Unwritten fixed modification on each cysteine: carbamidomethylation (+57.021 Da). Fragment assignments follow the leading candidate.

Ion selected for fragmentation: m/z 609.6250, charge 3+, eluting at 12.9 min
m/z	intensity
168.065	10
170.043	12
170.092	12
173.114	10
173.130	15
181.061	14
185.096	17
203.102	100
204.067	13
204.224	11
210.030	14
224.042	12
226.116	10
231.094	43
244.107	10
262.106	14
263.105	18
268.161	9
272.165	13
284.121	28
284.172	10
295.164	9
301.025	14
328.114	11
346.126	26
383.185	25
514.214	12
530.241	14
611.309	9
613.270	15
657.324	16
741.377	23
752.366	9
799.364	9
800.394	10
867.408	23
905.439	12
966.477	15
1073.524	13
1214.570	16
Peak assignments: 295.164 = y5++; 752.366 = y6 +Y; 867.408 = y7 +D; 966.477 = y8 +V; 1214.570 = y10 +FT; 657.324 = y11++ +V; 741.377 = y13++ +PA; 231.094 = b2 +TE; 346.126 = b3 +D; 514.214 = b5 +PA; 613.270 = b6 +V; 328.114 = b3-H2O; 203.102 = a2; 268.161 = int(PAV); 284.121 = int(DPA); 383.185 = int(DPAV)
Top hit: TEDPAVFTVDYQGEKK
Confidence in the match: 0.99
Modified residues: none
Chemical formula: C81H123N19O29
Intensity explained: 56%
Bond coverage: 8 of 15
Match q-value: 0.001
Precursor neutral mass: 1825.853 Da

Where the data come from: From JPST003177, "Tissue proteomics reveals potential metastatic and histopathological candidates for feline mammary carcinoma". The proteins were cleaved with trypsin.